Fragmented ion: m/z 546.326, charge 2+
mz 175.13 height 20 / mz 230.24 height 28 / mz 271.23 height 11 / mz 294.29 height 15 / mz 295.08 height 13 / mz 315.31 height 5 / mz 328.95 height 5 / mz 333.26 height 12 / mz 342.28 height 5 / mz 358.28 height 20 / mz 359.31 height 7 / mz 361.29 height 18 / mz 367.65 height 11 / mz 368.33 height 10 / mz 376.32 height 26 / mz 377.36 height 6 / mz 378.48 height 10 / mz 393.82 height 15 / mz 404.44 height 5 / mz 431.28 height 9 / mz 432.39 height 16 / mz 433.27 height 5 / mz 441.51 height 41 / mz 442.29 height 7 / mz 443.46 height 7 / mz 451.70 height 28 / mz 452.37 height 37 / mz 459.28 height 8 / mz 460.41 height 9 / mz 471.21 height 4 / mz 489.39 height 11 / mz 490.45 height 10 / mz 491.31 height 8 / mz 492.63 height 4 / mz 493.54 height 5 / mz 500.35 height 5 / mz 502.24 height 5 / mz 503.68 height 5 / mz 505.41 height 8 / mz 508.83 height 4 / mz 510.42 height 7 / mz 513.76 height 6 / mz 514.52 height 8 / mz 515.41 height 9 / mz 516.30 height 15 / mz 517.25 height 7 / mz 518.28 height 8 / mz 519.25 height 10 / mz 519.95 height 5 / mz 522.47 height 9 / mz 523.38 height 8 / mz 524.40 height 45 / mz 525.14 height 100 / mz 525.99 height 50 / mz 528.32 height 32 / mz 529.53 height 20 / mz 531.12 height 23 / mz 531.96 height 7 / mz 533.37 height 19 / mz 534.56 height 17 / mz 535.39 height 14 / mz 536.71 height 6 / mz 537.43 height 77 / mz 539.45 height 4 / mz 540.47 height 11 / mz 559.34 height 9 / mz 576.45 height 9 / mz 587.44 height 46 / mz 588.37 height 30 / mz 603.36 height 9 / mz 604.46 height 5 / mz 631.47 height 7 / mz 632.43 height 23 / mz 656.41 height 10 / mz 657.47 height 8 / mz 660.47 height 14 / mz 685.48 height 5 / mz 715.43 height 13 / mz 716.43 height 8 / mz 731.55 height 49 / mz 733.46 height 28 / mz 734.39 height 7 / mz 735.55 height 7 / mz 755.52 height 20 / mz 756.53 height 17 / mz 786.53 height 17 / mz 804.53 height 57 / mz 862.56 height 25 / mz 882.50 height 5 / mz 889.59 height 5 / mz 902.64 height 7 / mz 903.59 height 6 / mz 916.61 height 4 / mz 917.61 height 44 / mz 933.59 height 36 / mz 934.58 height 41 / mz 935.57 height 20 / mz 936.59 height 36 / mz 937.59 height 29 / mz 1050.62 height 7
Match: [TMT6plex]-MATVTALR (99%)
Modifications: a TMT 6/10/11-plex tag on the N-terminus; Bonds covered: 7 of 7; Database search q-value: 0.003; Cleavage: one end was not made by the enzyme
Matched peaks:
175.13  y1
359.31  y3
460.41  y4
559.34  y5
660.47  y6
731.55  y7
361.29  b1
432.39  b2
533.37  b3
632.43  b4
733.46  b5
804.53  b6
917.61  b7
342.28  y3-NH3
515.41  b3-H2O
715.43  b5-H2O
786.53  b6-H2O
333.26  a1
404.44  a2
505.41  a3
889.59  a7
271.23  y2-NH3 or y5-H2O++
537.43  parent-H2O++
433.27  b2 M+1
716.43  b5-H2O M+1
734.39  b5 M+1

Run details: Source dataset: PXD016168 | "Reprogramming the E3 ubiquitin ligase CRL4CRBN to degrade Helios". The origin of the sample is Homo sapiens. Experimental condition: run type: fraction series; strain: Jurkat; material: cells; health: T-cell acute lymphoblastic leukemia cell line; time: 4 hours; tmt channels: vehicle (DMSO) x3, ALV1 1 µM, ALV2 1 µM; fraction: 22. Proteolysis was carried out with trypsin. Spectra were acquired by CID fragmentation; the instrument was Orbitrap Fusion Lumos. Expect fragment mass errors of up to 0.5 m/z.